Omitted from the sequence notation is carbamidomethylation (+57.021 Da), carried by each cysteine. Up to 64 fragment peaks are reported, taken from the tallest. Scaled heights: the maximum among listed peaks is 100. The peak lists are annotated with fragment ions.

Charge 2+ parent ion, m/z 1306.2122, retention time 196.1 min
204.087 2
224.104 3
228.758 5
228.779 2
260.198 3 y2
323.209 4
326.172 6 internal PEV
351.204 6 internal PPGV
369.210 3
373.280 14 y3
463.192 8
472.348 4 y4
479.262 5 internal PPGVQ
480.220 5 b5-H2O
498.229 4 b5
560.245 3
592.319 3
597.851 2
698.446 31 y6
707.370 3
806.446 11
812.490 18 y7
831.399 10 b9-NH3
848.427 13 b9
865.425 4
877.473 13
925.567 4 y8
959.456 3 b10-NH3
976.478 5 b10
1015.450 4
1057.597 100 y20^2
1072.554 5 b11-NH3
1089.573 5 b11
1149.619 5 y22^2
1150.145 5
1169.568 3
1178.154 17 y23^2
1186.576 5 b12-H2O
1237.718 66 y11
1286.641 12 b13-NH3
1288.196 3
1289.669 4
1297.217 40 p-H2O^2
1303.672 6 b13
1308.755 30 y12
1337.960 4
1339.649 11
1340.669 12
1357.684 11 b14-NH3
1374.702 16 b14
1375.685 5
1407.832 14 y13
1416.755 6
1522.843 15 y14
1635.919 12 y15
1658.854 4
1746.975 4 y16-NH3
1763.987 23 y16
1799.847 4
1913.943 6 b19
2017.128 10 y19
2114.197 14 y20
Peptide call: QQGPSPPGVQLDVAPQSLNPEVLLK
Confidence: 99%
Explained intensity: 81%
Bonds covered: 16 of 24
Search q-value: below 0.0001
Protein's organism: Mus musculus
Observed mass: 2610.410 Da

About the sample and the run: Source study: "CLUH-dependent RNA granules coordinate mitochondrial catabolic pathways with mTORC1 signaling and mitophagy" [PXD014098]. Origin (species): Mus musculus. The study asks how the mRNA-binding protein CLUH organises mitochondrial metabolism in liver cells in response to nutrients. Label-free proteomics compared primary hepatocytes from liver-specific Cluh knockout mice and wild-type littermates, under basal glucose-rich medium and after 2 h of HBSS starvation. Protease: trypsin. Measured on Q Exactive (HCD).